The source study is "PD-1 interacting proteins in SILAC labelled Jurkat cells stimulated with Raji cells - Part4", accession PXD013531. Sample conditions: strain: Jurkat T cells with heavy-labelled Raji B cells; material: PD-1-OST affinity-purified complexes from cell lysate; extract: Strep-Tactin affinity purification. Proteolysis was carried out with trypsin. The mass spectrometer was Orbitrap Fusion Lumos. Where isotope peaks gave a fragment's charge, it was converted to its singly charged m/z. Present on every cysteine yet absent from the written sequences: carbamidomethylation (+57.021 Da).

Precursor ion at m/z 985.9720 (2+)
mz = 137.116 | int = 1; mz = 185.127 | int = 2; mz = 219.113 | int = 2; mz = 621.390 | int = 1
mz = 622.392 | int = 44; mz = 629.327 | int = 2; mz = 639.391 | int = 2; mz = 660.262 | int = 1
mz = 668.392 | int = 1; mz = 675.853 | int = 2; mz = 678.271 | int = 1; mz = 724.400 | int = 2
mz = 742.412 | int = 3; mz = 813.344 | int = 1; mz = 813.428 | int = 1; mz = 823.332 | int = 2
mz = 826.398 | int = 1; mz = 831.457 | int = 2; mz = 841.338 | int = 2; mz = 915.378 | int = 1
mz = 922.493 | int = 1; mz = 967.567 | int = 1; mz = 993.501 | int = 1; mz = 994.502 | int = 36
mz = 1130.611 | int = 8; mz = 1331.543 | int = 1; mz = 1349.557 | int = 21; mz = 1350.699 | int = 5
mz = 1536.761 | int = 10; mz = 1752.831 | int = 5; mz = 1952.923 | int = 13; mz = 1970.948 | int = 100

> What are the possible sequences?
FATDGEGYK[Label:13C(6)15N(2)]PCDPQVIR[Label:13C(6)15N(4)]
Certainty: 0.99

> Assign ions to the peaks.
precursor 1970.948; y(5) 622.392; y(8) 994.502; b(12) 1349.557; y(13) 1536.761; y(9) 1130.611; y(15) 1752.831; y(11) 1350.699; y(1) 185.127; b(8) 841.338; b(8)-H2O 823.332; y(11)++ 675.853; b(2) 219.113; a(8) 813.344; b(12)-H2O 1331.543; y(14)++ 826.398; b(7)-H2O 660.262; b(7) 678.271

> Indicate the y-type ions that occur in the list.
y1, y5, y8, y9, y11, y13, y14 and y15.